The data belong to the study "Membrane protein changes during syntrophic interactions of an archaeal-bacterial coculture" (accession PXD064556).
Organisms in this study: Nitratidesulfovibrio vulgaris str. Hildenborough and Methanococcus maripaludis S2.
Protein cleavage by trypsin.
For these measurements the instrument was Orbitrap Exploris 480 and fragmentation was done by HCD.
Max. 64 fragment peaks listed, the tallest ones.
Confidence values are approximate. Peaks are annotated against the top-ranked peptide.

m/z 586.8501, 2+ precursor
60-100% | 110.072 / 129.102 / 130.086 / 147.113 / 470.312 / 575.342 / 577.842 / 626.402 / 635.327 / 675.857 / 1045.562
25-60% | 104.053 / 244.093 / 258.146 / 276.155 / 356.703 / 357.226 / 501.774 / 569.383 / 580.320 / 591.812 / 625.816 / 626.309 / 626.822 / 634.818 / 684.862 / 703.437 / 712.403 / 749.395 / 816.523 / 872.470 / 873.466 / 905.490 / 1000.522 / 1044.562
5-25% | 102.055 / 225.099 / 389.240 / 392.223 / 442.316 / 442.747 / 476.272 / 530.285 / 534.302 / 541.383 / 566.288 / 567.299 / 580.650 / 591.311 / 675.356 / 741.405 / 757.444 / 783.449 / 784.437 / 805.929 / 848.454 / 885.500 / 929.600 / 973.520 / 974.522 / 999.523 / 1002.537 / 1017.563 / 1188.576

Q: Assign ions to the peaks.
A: 147.113: y1 | 476.272: y4 | 575.342: y5 | 703.437: y6 | 816.523: y7 | 929.600: y8 | 244.093: b2 | 129.102: y1-H2O | 130.086: y1-NH3 | 102.055: a1 | 577.842: prec-H2O^2

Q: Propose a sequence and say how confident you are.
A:
1. ENLLKVESLK 0.99
Probable co-eluting peptide: RTVIVGMDTAHSVLEK, 3+, precursor 585.99. Ions: 276.155: y2 | 357.226: b3 | 389.240: y3 | 470.312: b4 | 626.402: b6 | 712.403: y6 | 757.444: b7 | 872.470: b8 | 973.520: b9